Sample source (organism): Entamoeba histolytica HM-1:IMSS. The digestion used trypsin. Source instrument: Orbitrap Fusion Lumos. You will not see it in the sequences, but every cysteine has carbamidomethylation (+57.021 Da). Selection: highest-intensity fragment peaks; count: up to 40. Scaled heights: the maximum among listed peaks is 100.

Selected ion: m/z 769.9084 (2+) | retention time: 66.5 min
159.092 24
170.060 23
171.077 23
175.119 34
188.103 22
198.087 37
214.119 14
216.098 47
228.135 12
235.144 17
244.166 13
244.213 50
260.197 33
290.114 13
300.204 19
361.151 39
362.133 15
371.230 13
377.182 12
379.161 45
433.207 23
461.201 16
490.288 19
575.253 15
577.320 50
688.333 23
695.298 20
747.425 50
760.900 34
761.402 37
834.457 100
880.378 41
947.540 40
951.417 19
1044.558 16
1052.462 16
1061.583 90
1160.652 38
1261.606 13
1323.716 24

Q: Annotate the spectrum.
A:
260.20: y2 +LK
490.29: y4 +TE
577.32: y5 +S
747.43: y7 +GI
834.46: y8 +S
947.54: y9 +L
1061.58: y10 +N
1160.65: y11 +V
1323.72: y12 +Y
216.10: b2 +QS
379.16: b3 +Y
371.23: y3-H2O
1044.56: y10-NH3
198.09: b2-H2O
361.15: b3-H2O
362.13: b3-NH3
461.20: b4-NH3
688.33: b6-NH3
1261.61: b12-H2O
188.10: a2
760.90: p-H2O²⁺
214.12: internal VN
228.14: internal NL
377.18: internal YVN
761.40: p-H2O²⁺+i

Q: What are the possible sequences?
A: QSYVNLSGISTELK (confidence 99%)